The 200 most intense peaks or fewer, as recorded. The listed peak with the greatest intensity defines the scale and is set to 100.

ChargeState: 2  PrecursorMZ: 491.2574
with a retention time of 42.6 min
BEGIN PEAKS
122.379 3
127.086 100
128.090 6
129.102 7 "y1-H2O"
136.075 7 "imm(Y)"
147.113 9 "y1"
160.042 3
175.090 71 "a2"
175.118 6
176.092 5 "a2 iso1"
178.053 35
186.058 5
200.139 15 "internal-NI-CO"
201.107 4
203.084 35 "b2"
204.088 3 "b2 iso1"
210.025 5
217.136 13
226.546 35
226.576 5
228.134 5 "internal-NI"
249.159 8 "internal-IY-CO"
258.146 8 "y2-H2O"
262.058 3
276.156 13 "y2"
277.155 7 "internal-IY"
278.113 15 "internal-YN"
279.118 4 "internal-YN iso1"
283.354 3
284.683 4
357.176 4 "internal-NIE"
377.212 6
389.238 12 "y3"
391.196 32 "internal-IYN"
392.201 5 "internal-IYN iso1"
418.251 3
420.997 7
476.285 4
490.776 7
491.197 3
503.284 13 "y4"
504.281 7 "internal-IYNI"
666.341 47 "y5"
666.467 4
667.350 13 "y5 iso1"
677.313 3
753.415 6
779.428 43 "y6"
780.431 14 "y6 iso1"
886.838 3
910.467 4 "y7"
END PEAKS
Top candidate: AMIYNIEK (99%)
Chemical formula: C44H72N10O13S; Theoretical neutral mass: 980.5001 Da; Precursor error: +0.1 ppm; Intensity explained: 59%; Measured neutral mass: 980.500 Da; Peptide ends: one end was not made by the enzyme

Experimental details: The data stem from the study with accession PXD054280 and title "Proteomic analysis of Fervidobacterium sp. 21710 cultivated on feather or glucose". The sample: organism: Fervidobacterium sp; strain: DSM 21710; genome: CP126500. The sample was digested using trypsin. Instrument: Orbitrap Exploris 480.